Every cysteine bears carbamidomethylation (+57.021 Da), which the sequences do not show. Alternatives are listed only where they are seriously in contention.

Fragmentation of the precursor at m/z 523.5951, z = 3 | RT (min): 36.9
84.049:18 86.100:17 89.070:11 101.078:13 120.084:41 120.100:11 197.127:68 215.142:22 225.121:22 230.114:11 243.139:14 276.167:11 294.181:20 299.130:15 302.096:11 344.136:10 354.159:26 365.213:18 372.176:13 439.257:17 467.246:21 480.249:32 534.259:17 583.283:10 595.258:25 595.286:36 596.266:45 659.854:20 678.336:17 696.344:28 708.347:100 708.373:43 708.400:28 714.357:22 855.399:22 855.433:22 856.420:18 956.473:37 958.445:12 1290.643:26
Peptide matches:
- EIEIQTFLDDAFK | 99%
Formula: C72H109N15O24
Precursor mass error: -8.6 ppm
Backbone bonds with an ion: 7 of 12
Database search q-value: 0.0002
Neutral mass: 1567.763 Da
Order not fixed by the main ion series: E1-E3, I4-Q5, L8-D9, F12-K13
What each peak is:
| m/z | ion |
|---|---|
| 120.084 | imm F |
| 215.142 | a2 |
| 225.121 | b2-H2O |
| 230.114 | QT internal |
| 294.181 | y2 |
| 302.096 | DDA internal |
| 365.213 | y3 |
| 372.176 | b3 |
| 467.246 | b4-H2O |
| 480.249 | y4 |
| 534.259 | y9-NH3^2+ |
| 696.344 | b6-H2O |
| 708.347 | y6 |
| 714.357 | b6 |
| 855.433 | y7 |
| 956.473 | y8 |

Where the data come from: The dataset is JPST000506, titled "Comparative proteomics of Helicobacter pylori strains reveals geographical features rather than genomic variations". Experimental condition: organism: Helicobacter pylori. The sample was digested using trypsin.